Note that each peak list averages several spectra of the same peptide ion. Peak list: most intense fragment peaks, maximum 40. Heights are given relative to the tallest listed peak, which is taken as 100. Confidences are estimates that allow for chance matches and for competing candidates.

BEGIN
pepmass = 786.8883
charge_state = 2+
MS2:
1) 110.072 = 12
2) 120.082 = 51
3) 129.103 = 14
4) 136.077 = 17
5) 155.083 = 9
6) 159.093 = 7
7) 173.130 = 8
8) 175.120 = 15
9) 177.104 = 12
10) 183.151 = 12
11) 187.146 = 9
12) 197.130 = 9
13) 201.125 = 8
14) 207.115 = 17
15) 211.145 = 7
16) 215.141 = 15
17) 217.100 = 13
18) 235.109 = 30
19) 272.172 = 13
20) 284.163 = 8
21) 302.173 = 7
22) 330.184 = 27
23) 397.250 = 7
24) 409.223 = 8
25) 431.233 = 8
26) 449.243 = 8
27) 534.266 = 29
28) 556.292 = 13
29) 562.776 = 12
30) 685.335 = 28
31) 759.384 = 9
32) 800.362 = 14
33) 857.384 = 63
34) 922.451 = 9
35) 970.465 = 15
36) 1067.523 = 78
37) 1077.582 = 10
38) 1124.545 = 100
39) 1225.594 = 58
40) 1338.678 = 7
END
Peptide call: FSLTGPLGDEFSFR (99%)
Mods: none; Formula: C73H105N17O22; Theoretical neutral mass: 1571.7620 Da; Intensity explained: 86%; Protein: Ferrienterobactin receptor (fepA, P05825); Protein positions: 199-212; Protein's organism: Escherichia coli; Residues whose order the peaks leave open: F1-S2, S12-F13
Peak labels: imm(F) at 120.08, GP internal at 155.08, SL-CO internal at 173.13, y1 at 175.12, PL-CO internal at 183.15, LT-CO internal at 187.15, LT-H2O internal at 197.13, SL internal at 201.13, a2 at 207.12, PL internal at 211.15, LT internal at 215.14, b2-H2O at 217.10, b2 at 235.11, SLT-H2O internal at 284.16, SLT internal at 302.17, b3-H2O at 330.18, y3 at 409.22, b4-H2O at 431.23, b4 at 449.24, y9^2+ at 534.27, y4 at 556.29, y10^2+ at 562.78, y5 at 685.34, y6 at 800.36, y7 at 857.38, y8 at 970.47, y9 at 1067.52, y10 at 1124.55, y11 at 1225.59, y12 at 1338.68

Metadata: The sample was obtained from Escherichia coli. Fragmentation was done with HCD.